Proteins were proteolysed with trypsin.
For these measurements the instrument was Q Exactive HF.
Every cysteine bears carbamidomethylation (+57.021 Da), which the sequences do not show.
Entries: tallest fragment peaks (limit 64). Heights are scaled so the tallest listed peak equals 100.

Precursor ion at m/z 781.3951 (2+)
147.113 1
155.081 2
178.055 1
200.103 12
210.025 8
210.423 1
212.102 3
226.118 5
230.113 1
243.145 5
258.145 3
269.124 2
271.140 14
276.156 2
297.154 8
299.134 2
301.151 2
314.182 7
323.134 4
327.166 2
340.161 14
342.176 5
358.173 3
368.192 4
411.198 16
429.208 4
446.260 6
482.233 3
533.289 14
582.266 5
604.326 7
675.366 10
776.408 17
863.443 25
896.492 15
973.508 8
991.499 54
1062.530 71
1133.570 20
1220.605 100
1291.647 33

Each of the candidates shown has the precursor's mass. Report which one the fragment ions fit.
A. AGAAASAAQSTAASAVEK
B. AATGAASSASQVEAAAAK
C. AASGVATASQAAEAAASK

Final answer: A, AGAAASAAQSTAASAVEK.

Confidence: 99%
Peak identities: 1220.61 y13, 1062.53 y11, 991.50 y10, 1291.65 y14, 863.44 y9, 1133.57 y12, 776.41 y8, 411.20 b6-H2O, 533.29 y5, 271.14 b4, 200.10 b3, 675.37 y7, 973.51 y10-H2O, 604.33 y6, 314.18 a5, 446.26 y4, 243.15 a4, 342.18 b5, 429.21 b6, 482.23 b7-H2O, 258.15 y2-H2O, 212.10 int. AAS-H2O, 358.17 int. SAAQ, 301.15 int. AAAS, 276.16 y2, 230.11 int. AAS, 147.11 y1